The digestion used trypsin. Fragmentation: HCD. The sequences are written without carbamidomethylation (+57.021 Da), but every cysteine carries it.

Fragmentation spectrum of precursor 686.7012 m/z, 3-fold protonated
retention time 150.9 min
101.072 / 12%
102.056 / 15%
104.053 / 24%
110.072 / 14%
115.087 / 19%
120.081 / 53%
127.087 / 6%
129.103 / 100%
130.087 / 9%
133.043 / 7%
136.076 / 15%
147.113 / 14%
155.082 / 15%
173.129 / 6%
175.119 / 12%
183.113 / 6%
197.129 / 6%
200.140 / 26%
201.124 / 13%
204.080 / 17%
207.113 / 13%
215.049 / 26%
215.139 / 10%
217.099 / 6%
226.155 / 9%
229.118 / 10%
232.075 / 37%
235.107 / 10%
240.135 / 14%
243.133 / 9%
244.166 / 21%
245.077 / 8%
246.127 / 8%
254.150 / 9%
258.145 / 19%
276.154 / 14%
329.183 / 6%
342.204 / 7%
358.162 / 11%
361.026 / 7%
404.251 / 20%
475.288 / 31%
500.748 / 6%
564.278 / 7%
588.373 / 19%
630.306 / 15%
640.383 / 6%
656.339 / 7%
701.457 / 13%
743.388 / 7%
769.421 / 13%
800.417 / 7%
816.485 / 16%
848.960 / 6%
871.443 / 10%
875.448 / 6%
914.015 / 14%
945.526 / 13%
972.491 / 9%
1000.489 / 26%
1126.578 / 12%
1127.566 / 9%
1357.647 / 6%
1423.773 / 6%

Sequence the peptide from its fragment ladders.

The precursor, m/z 686.7012 with charge state 3+, has neutral mass 2057.082 Da.

Beginning at water plus a proton (19.018), read the y ions from the C-terminus:
y1 147.113: +128.095 = K
y2 276.154: +129.041 = E
y3 404.251: +128.097 = K
y4 475.288: +71.037 = A
y5 588.373: +113.085 = L/I
y6 701.457: +113.084 = L/I
y7 816.485: +115.028 = D
y8 945.526: +129.041 = E
What is left from the last y ion to MH+: 1112.56 = an unresolved gap

b series, N-terminal residue first, counted from a proton (1.007):
b2 232.075: +231.068 = a gap that could be A + C(+57.02)
b(n) 630.306: +398.231 = an unresolved gap
b(n) 743.388: +113.082 = L/I
b(n) 871.443: +128.055 = Q
b(n) 1000.489: +129.046 = E
b(n) 1357.647: +357.158 = an unresolved gap

Joining the ladders at b 1000.489 and y 945.526: 113.08 = L/I

Together the steps give <231.068><398.231>LQELEDLLAKEK, with each open stretch written as its mass. I and L are not distinguished.

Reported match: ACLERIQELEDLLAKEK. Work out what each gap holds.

The gap of 231.068 is AC(+57.02), calculated 231.068.
The gap of 398.231 is LER, calculated 398.228.
Whole peptide: calculated 2057.083 Da, measured 2057.082.

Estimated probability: 0.99
Peaks accounted for: 101.072: immonium Q, 102.056: immonium E, 129.103: y1-H2O, 130.087: y1-NH3, 133.043: immonium C(cam), 147.113: y1, 204.080: a2, 232.075: b2, 258.145: y2-H2O, 276.154: y2, 329.183: int(AKE), 342.204: int(DLL), 358.162: int(LED), 404.251: y3, 475.288: y4, 500.748: b8^2, 588.373: y5, 630.306: b5, 701.457: y6, 743.388: b6, 816.485: y7, 848.960: y14-NH3^2, 871.443: b7, 914.015: y15^2, 945.526: y8, 972.491: a8, 1000.489: b8, 1357.647: b11